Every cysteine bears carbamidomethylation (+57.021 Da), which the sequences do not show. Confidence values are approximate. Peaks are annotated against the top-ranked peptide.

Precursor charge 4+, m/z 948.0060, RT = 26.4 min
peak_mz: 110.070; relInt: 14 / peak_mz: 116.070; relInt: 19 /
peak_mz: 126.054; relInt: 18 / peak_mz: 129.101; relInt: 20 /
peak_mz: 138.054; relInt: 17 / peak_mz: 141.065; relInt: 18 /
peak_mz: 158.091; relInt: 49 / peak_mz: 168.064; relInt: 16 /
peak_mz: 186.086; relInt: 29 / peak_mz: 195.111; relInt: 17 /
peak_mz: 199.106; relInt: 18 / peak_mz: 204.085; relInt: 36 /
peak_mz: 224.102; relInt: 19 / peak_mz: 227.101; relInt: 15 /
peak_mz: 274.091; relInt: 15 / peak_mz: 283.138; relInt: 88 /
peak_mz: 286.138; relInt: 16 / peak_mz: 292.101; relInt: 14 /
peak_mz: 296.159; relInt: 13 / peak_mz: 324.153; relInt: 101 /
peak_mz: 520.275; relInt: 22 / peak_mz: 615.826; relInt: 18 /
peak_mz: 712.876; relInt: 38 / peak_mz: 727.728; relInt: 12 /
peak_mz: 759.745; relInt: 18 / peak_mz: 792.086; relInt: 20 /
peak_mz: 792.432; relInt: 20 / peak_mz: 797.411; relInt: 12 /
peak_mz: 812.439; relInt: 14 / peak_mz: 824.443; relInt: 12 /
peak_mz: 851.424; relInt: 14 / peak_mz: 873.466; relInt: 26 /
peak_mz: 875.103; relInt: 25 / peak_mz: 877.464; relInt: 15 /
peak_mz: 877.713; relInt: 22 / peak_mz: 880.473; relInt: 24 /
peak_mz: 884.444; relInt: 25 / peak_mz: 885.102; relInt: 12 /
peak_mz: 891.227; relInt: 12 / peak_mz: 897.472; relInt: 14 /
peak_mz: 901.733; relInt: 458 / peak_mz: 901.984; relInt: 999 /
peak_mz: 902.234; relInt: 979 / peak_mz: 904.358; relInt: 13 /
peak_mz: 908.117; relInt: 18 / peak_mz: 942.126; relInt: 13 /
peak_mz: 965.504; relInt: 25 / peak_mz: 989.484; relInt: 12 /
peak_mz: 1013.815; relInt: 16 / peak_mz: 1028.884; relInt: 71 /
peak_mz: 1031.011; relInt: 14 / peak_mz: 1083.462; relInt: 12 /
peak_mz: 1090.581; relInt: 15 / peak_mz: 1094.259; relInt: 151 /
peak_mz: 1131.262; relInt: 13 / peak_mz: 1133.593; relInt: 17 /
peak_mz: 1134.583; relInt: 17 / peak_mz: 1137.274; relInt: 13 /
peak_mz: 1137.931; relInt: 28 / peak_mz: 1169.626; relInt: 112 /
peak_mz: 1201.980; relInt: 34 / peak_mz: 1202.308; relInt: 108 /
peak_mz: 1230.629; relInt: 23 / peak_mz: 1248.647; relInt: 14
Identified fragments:
m/z 110.070: imm H
m/z 116.070: y1
m/z 158.091: a2
m/z 186.086: b2
m/z 283.138: b3
m/z 615.826: y12 2+
m/z 712.876: y14 2+
m/z 797.411: y7
m/z 851.424: y8-NH3
m/z 877.464: y34 4+
m/z 877.713: y34 4+ iso1
m/z 901.733: y35 4+
m/z 901.984: y35 4+ iso1
m/z 902.234: y35 4+ iso2
m/z 965.504: y9
m/z 1028.884: y30 3+
m/z 1094.259: y32 3+
m/z 1133.593: y11
m/z 1137.274: y33 3+
m/z 1169.626: y34 3+
m/z 1201.980: y35 3+
m/z 1202.308: y35 3+ iso1
m/z 1230.629: y12
Candidate sequences:
#1 NAPPEPVPPPRAAPAPTHVRSPQPPPPAPAPARDELP, 0.90
Modified residues: none
Elemental formula: C171H266N50O48
Calculated monoisotopic mass: 3787.9911 Da
Precursor error: +1.0 ppm
Bonds covered: 11 of 36
Protein: Neurosecretory protein VGF (VGF, O15240)
Residues: 485-521
Neutral mass: 3787.995 Da
Residues whose order the peaks leave open: N1-A2, P6-V7, P8-Q23, P27-A28, P29-A30, P31-L36

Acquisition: The sample is from Homo sapiens. Experimental condition: material: urine; clinical group: healthy; extract: endogenous peptide fraction (ultrafiltrate); fraction: fraction 7-9; method: LC-MS/MS, Q Exactive. Fragmentation type: HCD.